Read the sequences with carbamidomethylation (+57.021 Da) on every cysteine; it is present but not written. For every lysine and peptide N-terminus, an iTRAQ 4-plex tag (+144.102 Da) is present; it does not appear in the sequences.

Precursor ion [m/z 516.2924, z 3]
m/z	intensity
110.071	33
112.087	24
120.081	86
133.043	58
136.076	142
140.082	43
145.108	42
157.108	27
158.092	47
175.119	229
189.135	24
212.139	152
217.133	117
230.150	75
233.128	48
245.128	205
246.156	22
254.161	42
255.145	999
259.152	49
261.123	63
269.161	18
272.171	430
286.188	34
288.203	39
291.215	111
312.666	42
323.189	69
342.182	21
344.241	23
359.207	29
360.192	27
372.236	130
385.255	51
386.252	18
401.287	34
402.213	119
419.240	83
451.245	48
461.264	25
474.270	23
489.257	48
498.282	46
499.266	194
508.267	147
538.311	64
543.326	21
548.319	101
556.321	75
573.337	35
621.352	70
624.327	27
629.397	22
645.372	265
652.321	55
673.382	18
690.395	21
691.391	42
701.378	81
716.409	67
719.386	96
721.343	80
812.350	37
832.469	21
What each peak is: 175.119 y1 +R | 272.171 y2 +P | 385.255 y3 +L | 543.326 y5 +SA | 690.395 y6 +F | 832.469 y8 +AA | 386.252 b3 +ALG | 157.108 y1-H2O | 158.092 y1-NH3 | 254.161 y2-H2O | 255.145 y2-NH3 | 112.087 imm. R-NH3 | 120.081 imm. F | 145.108 intact tag
Potential peptides:
* ALGMTPAAFSALPR | 90%
Mods: only the fixed ones
Precursor error: +6.1 ppm
Explained intensity: 37%
Bonds covered: 7 of 13
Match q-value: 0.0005
Protein: Villin-1 (Vil1, Q62468)
Taxon: Mus musculus
Neutral mass: 1545.855 Da
Order taken from the database: A1-G3, M4-P6, S10-A11

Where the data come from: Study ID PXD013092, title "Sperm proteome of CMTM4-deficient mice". Sample organism: Mus musculus. Recorded for this sample: material: sperm; itraq mix: Cmtm4 knockout and wild type. The sample was digested using trypsin. Spectrometer: Q Exactive.